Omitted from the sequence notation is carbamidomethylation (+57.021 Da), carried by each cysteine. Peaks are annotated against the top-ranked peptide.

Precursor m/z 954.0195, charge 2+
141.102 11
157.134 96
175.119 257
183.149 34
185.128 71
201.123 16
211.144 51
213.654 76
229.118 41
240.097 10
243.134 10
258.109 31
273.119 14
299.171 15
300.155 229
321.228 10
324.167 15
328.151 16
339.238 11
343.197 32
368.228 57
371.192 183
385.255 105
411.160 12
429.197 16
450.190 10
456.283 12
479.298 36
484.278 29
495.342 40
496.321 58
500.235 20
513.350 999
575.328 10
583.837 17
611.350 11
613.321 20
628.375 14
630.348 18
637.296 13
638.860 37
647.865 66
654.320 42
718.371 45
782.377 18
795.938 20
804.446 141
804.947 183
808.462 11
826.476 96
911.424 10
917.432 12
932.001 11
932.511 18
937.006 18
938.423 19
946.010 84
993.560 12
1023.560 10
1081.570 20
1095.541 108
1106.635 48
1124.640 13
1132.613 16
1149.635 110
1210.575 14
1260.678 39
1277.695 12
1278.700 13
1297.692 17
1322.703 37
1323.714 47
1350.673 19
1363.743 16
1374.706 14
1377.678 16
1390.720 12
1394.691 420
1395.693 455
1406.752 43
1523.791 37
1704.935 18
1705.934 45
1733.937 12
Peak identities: 157.134 (a2), 175.119 (y1), 183.149 (int. PL-CO), 185.128 (b2), 201.123 (int. ID-CO), 211.144 (int. PL), 229.118 (int. ID), 240.097 (int. EQ-H2O), 243.134 (int. IE), 258.109 (int. EQ), 300.155 (b3), 339.238 (int. KPL), 343.197 (a4), 368.228 (y3-NH3), 371.192 (b4), 385.255 (y3), 429.197 (int. DAIE), 456.283 (a5), 484.278 (b5), 495.342 (y4-H2O), 496.321 (y4-NH3), 513.350 (y4), 575.328 (y10-NH3^2), 583.837 (y10^2), 611.350 (y5-NH3), 613.321 (b6), 628.375 (y5), 638.860 (y11-H2O^2), 647.865 (y11^2), 654.320 (int. PSRPTD), 795.938 (y14-NH3^2), 804.446 (y14^2), 804.947 (y14^2+i), 808.462 (y7-H2O), 826.476 (y7), 1081.570 (b10), 1149.635 (y10-NH3), 1277.695 (y11-NH3), 1278.700 (y11-NH3+i), 1394.691 (b13), 1395.693 (b13+i)
Shortlist:
* AIDAIEQPSRPTDKPLR | 0.99
PTMs: none
Formula: C82H139N25O27
Precursor error: -1.5 ppm
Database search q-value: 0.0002
Neutral mass: 1906.024 Da

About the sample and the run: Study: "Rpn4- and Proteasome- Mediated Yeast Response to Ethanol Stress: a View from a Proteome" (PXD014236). Organism(s): Saccharomyces cerevisiae. The peptides come from proteins digested with trypsin. Spectra from Q Exactive HF.